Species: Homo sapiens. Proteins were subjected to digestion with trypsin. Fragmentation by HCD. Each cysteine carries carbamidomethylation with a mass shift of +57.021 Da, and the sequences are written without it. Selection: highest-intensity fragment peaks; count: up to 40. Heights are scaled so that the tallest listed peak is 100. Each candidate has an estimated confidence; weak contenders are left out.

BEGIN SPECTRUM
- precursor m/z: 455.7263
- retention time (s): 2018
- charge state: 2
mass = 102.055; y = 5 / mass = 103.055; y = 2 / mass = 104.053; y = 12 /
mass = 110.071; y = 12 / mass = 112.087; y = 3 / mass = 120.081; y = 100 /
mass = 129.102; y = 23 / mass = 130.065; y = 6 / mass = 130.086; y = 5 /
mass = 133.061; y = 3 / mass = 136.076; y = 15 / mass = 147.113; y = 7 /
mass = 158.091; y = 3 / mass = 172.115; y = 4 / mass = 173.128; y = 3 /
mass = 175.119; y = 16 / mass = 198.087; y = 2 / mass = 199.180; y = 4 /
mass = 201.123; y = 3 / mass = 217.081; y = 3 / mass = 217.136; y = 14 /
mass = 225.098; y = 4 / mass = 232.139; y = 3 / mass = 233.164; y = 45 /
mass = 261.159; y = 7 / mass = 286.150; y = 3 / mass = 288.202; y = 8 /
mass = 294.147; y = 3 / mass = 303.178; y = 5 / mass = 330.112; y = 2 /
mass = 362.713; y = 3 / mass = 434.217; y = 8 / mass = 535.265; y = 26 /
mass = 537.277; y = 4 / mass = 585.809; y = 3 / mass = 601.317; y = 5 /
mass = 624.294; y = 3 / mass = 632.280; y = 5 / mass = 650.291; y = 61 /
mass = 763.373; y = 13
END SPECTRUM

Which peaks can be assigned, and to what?
175.12: y1 | 232.14: y2 | 303.18: y3 | 434.22: y4 | 535.27: y5 | 650.29: y6 | 763.37: y7 | 261.16: b2 | 158.09: y1-NH3 | 286.15: y3-NH3 | 632.28: y6-H2O | 233.16: a2 | 217.08: internal-DT | 104.05: immonium M | 112.09: immonium R-NH3 | 120.08: immonium F

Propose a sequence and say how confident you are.
FLDTMAGR, probability 99%

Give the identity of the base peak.
m/z 120.081: immonium F, the immonium ion of phenylalanine.

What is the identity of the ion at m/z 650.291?
At m/z 650.291: y6, corresponding to the last 6 residues (DTMAGR), charge 1+.